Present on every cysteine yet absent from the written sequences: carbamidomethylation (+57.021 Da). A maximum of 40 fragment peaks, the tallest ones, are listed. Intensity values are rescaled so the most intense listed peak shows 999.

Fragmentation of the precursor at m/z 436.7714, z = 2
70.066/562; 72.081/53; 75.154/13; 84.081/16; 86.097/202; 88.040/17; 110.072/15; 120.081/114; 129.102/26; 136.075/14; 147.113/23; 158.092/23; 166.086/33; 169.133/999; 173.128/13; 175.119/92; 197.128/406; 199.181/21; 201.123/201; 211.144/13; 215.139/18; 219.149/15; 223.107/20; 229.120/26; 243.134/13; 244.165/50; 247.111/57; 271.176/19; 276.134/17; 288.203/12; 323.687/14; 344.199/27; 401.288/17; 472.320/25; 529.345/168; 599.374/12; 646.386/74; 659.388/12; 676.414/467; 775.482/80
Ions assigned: 175.119 [y_1+], 288.203 [y_2+], 401.288 [y_3+], 472.320 [y_4+], 529.345 [y_5+], 676.414 [y_6+], 775.482 [y_7+], 197.128 [b_2+], 344.199 [b_3+], 158.092 [y_1-NH3+], 271.176 [y_2-NH3+], 659.388 [y_6-NH3+], 169.133 [a_2+], 276.134 [FGA internal], 70.066 [imm(P)], 72.081 [imm(V)], 86.097 [imm(L/I)], 120.081 [imm(F)]
Sequences that fit:
1) PVFGALLR (0.99)
Modifications: none
Formula: C42H69N11O9
Calculated monoisotopic mass: 871.5280 Da
Cleavages seen: 7 of 7
From protein: Maternal protein exuperantia (PSYICH_LOCUS9184, A0A9P0GGP8)

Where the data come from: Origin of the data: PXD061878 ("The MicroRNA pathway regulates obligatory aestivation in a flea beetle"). Species: Psylliodes chrysocephalus. The sample: material: whole body, adult females (pool of 4). Enzymatic digestion was performed using trypsin. Instrument = Q Exactive; fragmentation = HCD.